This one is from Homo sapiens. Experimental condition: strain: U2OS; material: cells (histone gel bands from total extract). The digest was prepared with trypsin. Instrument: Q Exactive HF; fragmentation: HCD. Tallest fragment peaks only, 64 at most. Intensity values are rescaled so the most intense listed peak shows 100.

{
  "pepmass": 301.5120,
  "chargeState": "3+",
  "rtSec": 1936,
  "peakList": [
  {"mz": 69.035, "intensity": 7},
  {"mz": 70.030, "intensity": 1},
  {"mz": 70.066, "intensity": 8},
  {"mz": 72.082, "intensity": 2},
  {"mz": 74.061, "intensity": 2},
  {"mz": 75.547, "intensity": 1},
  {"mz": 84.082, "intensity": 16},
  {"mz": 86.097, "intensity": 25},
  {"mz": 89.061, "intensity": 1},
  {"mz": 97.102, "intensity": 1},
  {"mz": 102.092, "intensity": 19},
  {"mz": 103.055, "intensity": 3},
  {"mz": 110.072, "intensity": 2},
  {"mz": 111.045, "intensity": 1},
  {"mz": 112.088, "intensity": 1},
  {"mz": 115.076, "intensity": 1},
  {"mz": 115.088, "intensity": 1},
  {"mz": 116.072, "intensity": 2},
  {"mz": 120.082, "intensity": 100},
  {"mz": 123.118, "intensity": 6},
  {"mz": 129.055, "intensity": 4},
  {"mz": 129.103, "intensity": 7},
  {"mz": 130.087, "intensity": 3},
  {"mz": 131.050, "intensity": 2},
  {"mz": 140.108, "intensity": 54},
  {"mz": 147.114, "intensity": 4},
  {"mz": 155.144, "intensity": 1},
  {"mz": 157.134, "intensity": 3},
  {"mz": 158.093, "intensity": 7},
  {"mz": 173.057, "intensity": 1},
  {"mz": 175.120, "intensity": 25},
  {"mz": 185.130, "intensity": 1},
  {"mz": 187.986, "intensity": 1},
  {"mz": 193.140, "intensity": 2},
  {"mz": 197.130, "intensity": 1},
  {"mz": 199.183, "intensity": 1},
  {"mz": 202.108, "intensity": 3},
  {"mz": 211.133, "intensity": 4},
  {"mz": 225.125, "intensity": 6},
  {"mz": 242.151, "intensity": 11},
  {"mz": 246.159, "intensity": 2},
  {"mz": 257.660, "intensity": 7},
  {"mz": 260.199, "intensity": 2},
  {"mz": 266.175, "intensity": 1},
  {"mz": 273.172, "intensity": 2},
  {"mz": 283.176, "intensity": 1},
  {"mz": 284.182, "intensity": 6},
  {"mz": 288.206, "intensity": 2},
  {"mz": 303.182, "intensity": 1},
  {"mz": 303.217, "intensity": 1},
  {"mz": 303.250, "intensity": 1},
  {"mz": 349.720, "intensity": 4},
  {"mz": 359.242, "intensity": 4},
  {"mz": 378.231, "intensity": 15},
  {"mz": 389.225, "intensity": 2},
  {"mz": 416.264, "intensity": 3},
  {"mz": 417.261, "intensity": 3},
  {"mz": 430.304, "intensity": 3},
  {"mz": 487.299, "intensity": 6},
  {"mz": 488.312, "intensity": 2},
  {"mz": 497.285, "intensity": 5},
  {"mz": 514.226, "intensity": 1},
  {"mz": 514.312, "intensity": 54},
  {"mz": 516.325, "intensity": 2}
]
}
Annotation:
175.120,y1 +R
303.217,y2 +K
417.261,y3 +N
514.312,y4 +P
257.660,y4 2+
349.720,y5 2+ +K(+56.03)
378.231,y6 2+ +G
389.225,b3 +FGK(+56.03)
158.093,y1-NH3
497.285,y4-NH3
242.151,int. GK(+56.03)
70.066,imm. P
84.082,imm. K-NH3
112.088,imm. R-NH3
120.082,imm. F
Hits:
1) FGK(+56.03)PNKR, 90%
Mods: propionylation on K3
Molecular formula: C41H67N13O10
Intensity explained: 55%
Cleavages seen: 6 of 6
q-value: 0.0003
Precursor neutral mass: 901.514 Da
Stretches of unproven order: none